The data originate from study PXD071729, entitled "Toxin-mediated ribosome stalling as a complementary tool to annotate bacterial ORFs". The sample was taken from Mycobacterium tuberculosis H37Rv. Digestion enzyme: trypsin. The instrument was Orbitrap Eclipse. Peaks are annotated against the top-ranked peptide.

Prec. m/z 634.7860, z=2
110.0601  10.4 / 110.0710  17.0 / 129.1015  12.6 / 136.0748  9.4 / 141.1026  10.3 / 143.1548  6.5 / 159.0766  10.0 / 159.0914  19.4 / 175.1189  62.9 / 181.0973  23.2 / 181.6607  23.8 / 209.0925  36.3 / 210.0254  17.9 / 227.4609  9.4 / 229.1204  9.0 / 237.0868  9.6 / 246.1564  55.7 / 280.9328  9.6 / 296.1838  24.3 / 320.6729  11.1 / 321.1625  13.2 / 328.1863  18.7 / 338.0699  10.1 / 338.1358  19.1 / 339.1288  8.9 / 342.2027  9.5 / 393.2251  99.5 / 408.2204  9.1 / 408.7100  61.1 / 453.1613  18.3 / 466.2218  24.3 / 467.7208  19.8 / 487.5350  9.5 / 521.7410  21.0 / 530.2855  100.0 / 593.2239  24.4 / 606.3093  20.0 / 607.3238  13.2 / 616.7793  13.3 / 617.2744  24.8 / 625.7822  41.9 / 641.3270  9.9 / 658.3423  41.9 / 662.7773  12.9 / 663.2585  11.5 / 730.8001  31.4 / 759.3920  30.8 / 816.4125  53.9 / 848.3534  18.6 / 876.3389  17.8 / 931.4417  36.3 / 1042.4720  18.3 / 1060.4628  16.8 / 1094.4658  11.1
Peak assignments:
110.0710,Imm-H
159.0766,int(GT)
175.1189,y1
181.0973,a2
209.0925,b2
246.1564,y2
321.1625,y5-17^2
338.1358,b3
393.2251,y3
408.7100,y7^2
453.1613,b4
466.2218,y8^2
521.7410,y9-18^2
530.2855,y4
593.2239,b6-18
625.7822,p-18^2
658.3423,y5
759.3920,y6
816.4125,y7
931.4417,y8
1042.4720,y9-18
1094.4658,b10
Hits:
  [Gln->pyro-Glu]-QPEDGTQHFAR (very high, 99%)
Monoisotopic mass: 1267.5582 Da
Precursor mass error: -0.6 ppm
Cleavages seen: 9 of 10
Taxon: Mycobacterium tuberculosis
Order taken from the database: Q1-P2